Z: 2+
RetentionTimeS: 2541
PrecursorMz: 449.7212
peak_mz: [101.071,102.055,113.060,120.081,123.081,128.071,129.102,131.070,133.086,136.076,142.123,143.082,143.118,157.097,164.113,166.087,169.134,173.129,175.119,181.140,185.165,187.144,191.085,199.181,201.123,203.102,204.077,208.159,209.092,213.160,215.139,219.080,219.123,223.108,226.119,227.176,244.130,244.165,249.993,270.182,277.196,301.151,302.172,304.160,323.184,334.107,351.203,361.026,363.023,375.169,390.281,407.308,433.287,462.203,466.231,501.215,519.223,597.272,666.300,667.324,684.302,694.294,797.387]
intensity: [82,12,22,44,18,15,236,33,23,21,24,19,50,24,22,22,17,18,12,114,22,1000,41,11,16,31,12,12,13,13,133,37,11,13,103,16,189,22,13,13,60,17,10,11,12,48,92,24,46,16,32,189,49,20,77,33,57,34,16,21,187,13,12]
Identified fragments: 166.087 y1 +F, 223.108 y2 +G, 351.203 y3 +K, 466.231 y4 +D, 597.272 y5 +M, 684.302 y6 +S, 797.387 y7 +L, 215.139 b2 +TL, 302.172 b3 +S, 187.144 a2, 173.129 internal LS-CO, 191.085 internal SM-CO, 201.123 internal LS, 219.080 internal SM, 244.130 internal DK, 301.151 internal DKG, 334.107 internal SMD, 375.169 internal MDK, 462.203 internal SMDK, 120.081 immonium F
Proposed sequence: TLSMDKGF (confidence 0.99)
Molecular formula: C39H63N9O13S; Monoisotopic mass: 897.4266 Da; Precursor error: +1.4 ppm; Intensity explained: 56%; Cleavages seen: 7 of 7; Taxon: Homo sapiens; Order not fixed by the main ion series: none

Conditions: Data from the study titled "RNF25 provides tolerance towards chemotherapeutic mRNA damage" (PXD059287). The sample was obtained from Homo sapiens. Experimental condition: strain: HAP1; material: cells; dose: 5 µM; time: 4 hours; extract: diGly (ubiquitin remnant) peptide enrichment. Protease for the digest: trypsin. Instrument: Q Exactive Plus (fragmentation by HCD).